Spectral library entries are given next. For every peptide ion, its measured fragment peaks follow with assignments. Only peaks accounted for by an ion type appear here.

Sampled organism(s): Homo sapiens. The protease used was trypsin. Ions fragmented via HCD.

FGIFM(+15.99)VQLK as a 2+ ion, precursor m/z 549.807
120.082/94 F immonium
129.104/11 y1-H2O
130.087/5 y1-NH3
147.114/13 y1
177.103/12 a2
205.099/32 b2
260.199/13 y2
318.184/19 b3
370.247/6 y3-H2O
388.257/15 y3
391.219/17 y6++
487.328/24 y4
522.242/7 internal FM(+15.99)VQ
570.366/10 y5-CH4SO
634.364/37 y5
717.435/47 y6-CH4SO
781.432/100 y6
830.521/7 y7-CH4SO
887.542/20 y8-CH4SO
894.516/14 y7
951.541/38 y8
Est. probability: 99%

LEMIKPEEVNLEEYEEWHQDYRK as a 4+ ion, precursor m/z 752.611
102.055/21 E immonium
110.072/17 H immonium
129.102/100 y1-H2O
136.076/54 Y immonium
159.092/14 W immonium
215.139/100 a2
243.134/96 b2
374.175/26 b3
381.150/19 internal HQD
466.277/36 y3
581.279/16 y8++
709.364/19 y5
727.327/31 y10++
782.848/14 y11-H2O++
791.850/32 y11++
792.346/37 y11++ iso1
841.057/19 y19+++
846.426/21 y6
856.369/57 y12++
912.911/23 y13++
913.411/35 y13++ iso1
922.442/21 y21+++
965.455/13 y22+++
969.932/29 y14++
1069.557/19 b9
1183.602/21 b10
1188.526/18 y18-NH3++
1197.043/42 y18++
Est. probability: 99%